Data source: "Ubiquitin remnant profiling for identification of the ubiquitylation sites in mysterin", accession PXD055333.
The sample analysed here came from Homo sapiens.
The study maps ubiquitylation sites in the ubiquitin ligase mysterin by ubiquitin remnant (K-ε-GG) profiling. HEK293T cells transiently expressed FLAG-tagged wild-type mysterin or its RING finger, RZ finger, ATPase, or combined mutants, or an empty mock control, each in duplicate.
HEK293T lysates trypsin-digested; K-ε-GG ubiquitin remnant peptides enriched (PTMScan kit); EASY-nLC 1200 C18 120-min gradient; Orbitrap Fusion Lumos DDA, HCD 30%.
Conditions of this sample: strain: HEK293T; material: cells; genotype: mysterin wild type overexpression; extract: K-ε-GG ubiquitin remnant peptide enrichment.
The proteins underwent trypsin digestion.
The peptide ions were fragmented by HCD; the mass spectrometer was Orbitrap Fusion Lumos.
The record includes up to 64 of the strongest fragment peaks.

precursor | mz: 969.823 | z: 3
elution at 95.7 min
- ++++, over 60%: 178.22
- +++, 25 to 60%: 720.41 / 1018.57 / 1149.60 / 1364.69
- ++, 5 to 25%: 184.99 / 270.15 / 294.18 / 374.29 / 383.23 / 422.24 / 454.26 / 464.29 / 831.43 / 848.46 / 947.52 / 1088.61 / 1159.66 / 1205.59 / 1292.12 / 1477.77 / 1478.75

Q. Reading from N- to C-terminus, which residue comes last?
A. That is lysine (K).

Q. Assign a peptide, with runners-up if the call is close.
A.
#1 APTLASLENC[Carbamidomethyl]MK[GG]LSQMAVQGLQQFK, 99%

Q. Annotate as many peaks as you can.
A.
  294.18 y2
  422.24 y3
  720.41 y6
  848.46 y7
  947.52 y8
  1018.57 y9
  1149.60 y10
  1364.69 y12
  1477.77 y13
  270.15 b3
  383.23 b4
  454.26 b5
  831.43 y7-NH3

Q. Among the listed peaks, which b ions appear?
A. b3, b4 and b5.

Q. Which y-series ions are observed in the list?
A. y2, y3, y6, y7, y8, y9, y10, y12 and y13.

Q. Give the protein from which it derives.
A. Translocation protein SEC63 homolog (SEC63, Q9UGP8), residues 357 to 381.

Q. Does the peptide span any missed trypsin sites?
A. No site was missed.